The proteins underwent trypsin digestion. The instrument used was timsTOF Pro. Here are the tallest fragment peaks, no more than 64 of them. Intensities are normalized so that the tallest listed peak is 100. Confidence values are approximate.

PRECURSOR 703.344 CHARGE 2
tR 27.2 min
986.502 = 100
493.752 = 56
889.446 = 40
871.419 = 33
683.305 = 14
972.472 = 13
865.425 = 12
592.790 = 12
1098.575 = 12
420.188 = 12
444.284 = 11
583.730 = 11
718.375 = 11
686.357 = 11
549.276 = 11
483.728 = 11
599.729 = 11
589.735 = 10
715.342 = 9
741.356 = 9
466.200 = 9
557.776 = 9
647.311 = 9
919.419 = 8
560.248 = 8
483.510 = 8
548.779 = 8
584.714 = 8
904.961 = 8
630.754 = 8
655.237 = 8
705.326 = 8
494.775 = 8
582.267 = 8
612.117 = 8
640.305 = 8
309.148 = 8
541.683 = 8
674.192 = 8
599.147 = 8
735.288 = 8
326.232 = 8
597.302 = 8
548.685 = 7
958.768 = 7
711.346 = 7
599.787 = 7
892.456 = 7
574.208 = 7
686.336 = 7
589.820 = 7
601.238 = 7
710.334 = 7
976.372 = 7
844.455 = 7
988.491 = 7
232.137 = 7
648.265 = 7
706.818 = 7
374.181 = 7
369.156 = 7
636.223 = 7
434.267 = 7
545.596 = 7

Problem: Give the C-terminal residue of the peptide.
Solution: The residue is arginine (R).

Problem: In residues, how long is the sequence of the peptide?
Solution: 13 residues long.

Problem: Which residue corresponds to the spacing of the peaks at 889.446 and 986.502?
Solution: Here the gap is 97.056, a match for proline (P) with its residue mass of 97.053.

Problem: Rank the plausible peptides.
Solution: GFSQPPTC(+57.02)SLVGR (very high)

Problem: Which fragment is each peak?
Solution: 232.137 [y2], 420.188 [b4], 444.284 [y4], 493.752 [y9++], 548.779 [y10-H2O++], 549.276 [y10-NH3++], 557.776 [y10++], 592.790 [y11-NH3++], 715.342 [b7], 871.419 [y8-H2O], 889.446 [y8], 986.502 [y9]